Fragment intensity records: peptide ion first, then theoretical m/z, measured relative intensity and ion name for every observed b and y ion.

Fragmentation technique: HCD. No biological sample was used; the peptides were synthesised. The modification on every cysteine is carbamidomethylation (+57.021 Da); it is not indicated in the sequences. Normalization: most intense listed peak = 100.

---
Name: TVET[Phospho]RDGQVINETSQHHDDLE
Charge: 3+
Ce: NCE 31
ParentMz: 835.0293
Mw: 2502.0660
masses: [967.388, 1066.456, 1324.540, 484.198, 1081.454, 980.407, 765.316, 628.257, 201.123, 1179.541, 533.732, 1210.497, 719.316, 1437.624, 662.774, 148.060, 711.817, 839.329, 541.231, 1121.972, 261.145, 605.752, 782.308, 1178.514, 893.375, 768.850, 996.954, 667.281, 590.274, 861.390, 490.707, 1006.945, 1293.583, 1536.693, 330.166, 647.295, 334.144]
heights: [100, 92, 80, 59, 45, 39, 32, 31, 29, 28, 26, 26, 19, 19, 18, 16, 13, 13, 12, 12, 11, 10, 10, 10, 8, 7, 7, 6, 5, 5, 4, 4, 4, 4, 3, 3, 2]
ann: ["b8", "b9", "y11", "b8++", "y9", "y8", "y6", "y5", "b2", "b10", "b9++", "y10", "y12++", "y12", "y11++", "y1", "b12++", "b7", "y9++", "b19++", "y2", "y10++", "b6", "b20++", "y7", "y13++", "y17++", "b5", "b10++", "y15++", "y8++", "b17++", "b11", "y13", "b3", "b11++", "b5++"]

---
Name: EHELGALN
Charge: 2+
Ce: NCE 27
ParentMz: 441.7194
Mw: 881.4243
masses: [133.061, 637.294, 750.378, 396.151, 246.145, 267.109, 566.257, 509.235, 319.151]
heights: [100, 86, 43, 12, 11, 10, 10, 8, 1]
ann: ["y1", "b6", "b7", "b3", "y2", "b2", "b5", "b4", "b6++"]

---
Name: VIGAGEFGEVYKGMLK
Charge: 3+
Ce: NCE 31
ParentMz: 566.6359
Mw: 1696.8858
masses: [743.374, 1024.550, 1171.618, 679.345, 213.160, 586.313, 739.417, 838.486, 799.916, 147.113, 448.259, 714.863, 967.528, 260.197, 576.354, 270.181, 650.834, 512.778, 1300.661, 1357.682, 391.237]
heights: [100, 47, 30, 27, 26, 25, 23, 21, 16, 15, 15, 10, 10, 9, 9, 8, 8, 5, 4, 4, 2]
ann: ["y14++", "y9", "y10", "y12++", "b2", "y10++", "y6", "y7", "y15++", "y1", "y4", "y13++", "y8", "y2", "y5", "b3", "y11++", "y9++", "y11", "y12", "y3"]

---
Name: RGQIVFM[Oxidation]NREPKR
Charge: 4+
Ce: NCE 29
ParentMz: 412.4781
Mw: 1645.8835
masses: [547.282, 455.272, 342.188, 596.816, 473.748, 175.119, 200.637, 554.341, 365.191, 398.213, 400.267, 171.598, 400.230, 624.319, 653.358, 303.214]
heights: [100, 56, 53, 32, 12, 9, 6, 6, 5, 4, 4, 3, 2, 2, 2, 1]
ann: ["y8++", "b4", "b3", "y9++", "y7++", "y1", "y3++", "b5", "y8+++", "y9+++", "y3", "b3++", "y6++", "b10++", "y10++", "y2"]

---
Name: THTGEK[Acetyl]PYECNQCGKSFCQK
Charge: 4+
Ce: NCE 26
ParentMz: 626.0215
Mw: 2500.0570
masses: [903.374, 602.585, 773.316, 696.331, 543.249, 708.794, 854.847, 348.669, 397.196, 628.779, 526.226, 239.114, 659.287, 669.302, 340.162, 435.202, 478.727, 1014.450, 147.113, 472.865, 582.270]
heights: [100, 62, 56, 52, 51, 46, 30, 26, 13, 12, 10, 9, 6, 5, 3, 3, 3, 3, 2, 2, 2]
ann: ["y14++", "y14+++", "y12++", "b6", "b9++", "y11++", "y13++", "b6++", "b7++", "y10++", "b5", "b2", "y15+++", "y5", "b3", "y3", "b8++", "y8", "y1", "y11+++", "y4"]

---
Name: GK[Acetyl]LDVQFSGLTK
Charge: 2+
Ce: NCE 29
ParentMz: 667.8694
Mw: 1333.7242
masses: [228.134, 1107.604, 994.520, 780.425, 879.493, 652.366, 341.218, 505.298, 456.245, 248.160, 418.266, 555.314, 147.113, 639.359, 361.245, 554.306, 683.372, 830.441]
heights: [100, 84, 70, 28, 24, 22, 18, 14, 9, 8, 8, 6, 4, 4, 2, 2, 2, 2]
ann: ["b2", "y10", "y9", "y7", "y8", "y6", "b3", "y5", "b4", "y2", "y4", "b5", "y1", "y11++", "y3", "y10++", "b6", "b7"]

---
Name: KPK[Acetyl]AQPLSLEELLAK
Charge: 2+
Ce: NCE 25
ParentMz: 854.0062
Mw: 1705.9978
masses: [789.959, 688.893, 632.351, 1112.656, 595.356, 218.150, 147.113, 1489.862, 226.155, 780.953, 1263.694, 1311.752, 331.234, 745.435, 1376.778, 567.830, 1240.715, 444.318, 1481.857, 396.261, 467.298, 1560.900, 902.519, 573.361, 1005.609, 1134.652, 1578.910, 741.432, 805.493]
heights: [100, 40, 38, 38, 34, 30, 20, 18, 15, 15, 15, 15, 14, 14, 14, 13, 13, 12, 12, 11, 11, 10, 9, 5, 5, 5, 5, 4, 4]
ann: ["y14++", "b12++", "b11++", "y10", "b5", "y2", "y1", "b13", "b2", "b14++", "b11", "y12", "y3", "b13++", "b12", "b10++", "y11", "y4", "y13", "b3", "b4", "b14", "y8", "y5", "b9", "b10", "y14", "y13++", "b7"]

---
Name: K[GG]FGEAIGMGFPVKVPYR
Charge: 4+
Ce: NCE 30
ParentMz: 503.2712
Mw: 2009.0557
masses: [858.520, 647.315, 625.839, 429.763, 503.298, 662.398, 435.235, 531.808, 534.303, 761.467, 576.278, 597.329, 175.119, 390.214, 447.235, 817.420, 682.381, 331.703, 760.399, 717.900]
heights: [100, 72, 71, 60, 35, 35, 29, 22, 20, 16, 15, 13, 11, 8, 6, 6, 5, 4, 3, 2]
ann: ["y7", "b5", "y11++", "y7++", "y8++", "y5", "y3", "y9++", "y4", "y6", "b4", "y10++", "y1", "b2", "b3", "b7", "y12++", "y5++", "b6", "y13++"]

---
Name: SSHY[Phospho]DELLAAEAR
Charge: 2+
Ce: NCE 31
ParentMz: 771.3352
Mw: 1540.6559
masses: [684.303, 1230.540, 517.273, 987.511, 630.357, 912.313, 246.156, 312.130, 743.441, 727.819, 175.119, 446.236, 555.160, 799.229, 872.484, 1025.398, 375.199, 670.187, 1096.435]
heights: [100, 42, 28, 26, 24, 21, 18, 18, 16, 15, 13, 13, 12, 12, 12, 11, 9, 9, 5]
ann: ["y11++", "y10", "y5", "y9", "y6", "b7", "y2", "b3", "y7", "y12++", "y1", "y4", "b4", "b6", "y8", "b8", "y3", "b5", "b9"]

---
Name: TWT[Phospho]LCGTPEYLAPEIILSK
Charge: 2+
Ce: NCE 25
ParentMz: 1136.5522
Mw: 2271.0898
masses: [1372.772, 799.492, 870.529, 1530.841, 347.229, 1690.872, 900.332, 983.614, 288.134, 460.313, 469.148, 742.263, 1146.677]
heights: [100, 40, 25, 13, 10, 10, 9, 9, 8, 8, 8, 8, 8]
ann: ["y12", "y7", "y8", "y14", "y3", "y15", "b7", "y9", "b2", "y4", "b3", "b5", "y10"]

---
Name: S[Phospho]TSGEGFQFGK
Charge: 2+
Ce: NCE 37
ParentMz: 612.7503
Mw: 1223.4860
masses: [683.351, 351.203, 204.134, 147.113, 479.261, 869.415, 626.330, 812.394, 956.447]
heights: [100, 97, 84, 46, 29, 23, 21, 18, 7]
ann: ["y6", "y3", "y2", "y1", "y4", "y8", "y5", "y7", "y9"]

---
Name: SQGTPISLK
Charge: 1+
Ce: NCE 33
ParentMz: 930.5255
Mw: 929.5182
masses: [557.366, 347.229, 216.098, 374.167, 715.435, 273.119, 147.113, 584.304, 471.220, 658.413, 671.336, 784.420, 260.197, 460.313, 843.493]
heights: [100, 34, 18, 16, 16, 10, 7, 6, 4, 4, 4, 4, 3, 2, 1]
ann: ["y5", "y3", "b2", "b4", "y7", "b3", "y1", "b6", "b5", "y6", "b7", "b8", "y2", "y4", "y8"]

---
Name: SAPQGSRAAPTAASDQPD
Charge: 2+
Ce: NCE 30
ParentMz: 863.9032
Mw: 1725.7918
masses: [231.098, 1496.709, 826.417, 1368.650, 1166.591, 548.281, 1095.554, 784.869, 901.390, 748.858, 1024.517, 755.379, 1253.623, 134.045, 359.156, 583.799, 684.342, 159.076, 632.252, 684.829, 797.384, 1343.619, 923.469]
heights: [100, 30, 26, 26, 13, 8, 8, 7, 7, 6, 5, 4, 4, 3, 3, 3, 3, 2, 2, 2, 2, 2, 1]
ann: ["y2", "b16", "b9", "b15", "b13", "b12++", "b12", "y16++", "y9", "b16++", "b11", "b8", "b14", "y1", "y3", "b13++", "b7", "b2", "y6", "b15++", "b17++", "y14", "b10"]

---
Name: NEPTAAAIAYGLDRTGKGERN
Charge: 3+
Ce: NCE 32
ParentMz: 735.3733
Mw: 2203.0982
masses: [981.014, 881.963, 810.926, 932.487, 846.445, 718.866, 775.408, 133.061, 244.093, 683.347, 601.815, 459.249, 917.491]
heights: [100, 41, 33, 28, 27, 23, 23, 20, 15, 9, 6, 5, 4]
ann: ["y19++", "y17++", "y15++", "y18++", "y16++", "y13++", "y14++", "y1", "b2", "y12++", "y11++", "y8++", "y8"]